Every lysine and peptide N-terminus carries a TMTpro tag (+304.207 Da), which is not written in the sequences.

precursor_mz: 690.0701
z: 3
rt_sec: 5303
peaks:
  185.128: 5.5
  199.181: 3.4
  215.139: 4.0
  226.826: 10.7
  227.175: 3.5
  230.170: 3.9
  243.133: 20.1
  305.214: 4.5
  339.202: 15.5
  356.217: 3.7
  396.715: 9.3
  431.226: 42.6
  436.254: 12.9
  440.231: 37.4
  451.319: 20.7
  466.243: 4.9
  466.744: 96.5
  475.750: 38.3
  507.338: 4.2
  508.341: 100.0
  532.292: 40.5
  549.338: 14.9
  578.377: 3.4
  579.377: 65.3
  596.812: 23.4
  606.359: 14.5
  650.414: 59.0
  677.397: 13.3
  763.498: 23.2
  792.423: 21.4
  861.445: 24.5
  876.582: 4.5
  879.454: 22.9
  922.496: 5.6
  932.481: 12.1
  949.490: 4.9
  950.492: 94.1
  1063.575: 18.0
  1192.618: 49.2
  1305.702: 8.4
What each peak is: 451.319 (y1 +K), 508.341 (y2 +G), 579.377 (y3 +A), 650.414 (y4 +A), 763.498 (y5 +I), 876.582 (y6 +I), 436.254 (b1 +M), 549.338 (b2 +L), 606.359 (b3 +G), 677.397 (b4 +A), 792.423 (b5 +D), 879.454 (b6 +S), 950.492 (b7 +A), 1063.575 (b8 +L), 1192.618 (b9 +E), 1305.702 (b10 +I), 861.445 (b6-H2O), 932.481 (b7-H2O), 922.496 (a7), 185.128 (AL internal), 199.181 (II-CO internal), 215.139 (LE-CO internal), 227.175 (II internal), 243.133 (LE internal), 356.217 (LEI internal), 305.214 (cleaved tag)
What it could be:
1) MLGADSALEIIAAGK	0.99
Calculated mass: 2067.1895 Da; Precursor error: -0.5 ppm; Explained intensity: 65%; Bonds covered: 14 of 14; Neutral mass: 2067.188 Da; Order taken from the database: none

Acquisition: The peptides come from proteins digested with trypsin. Spectrometer: Orbitrap Fusion Lumos.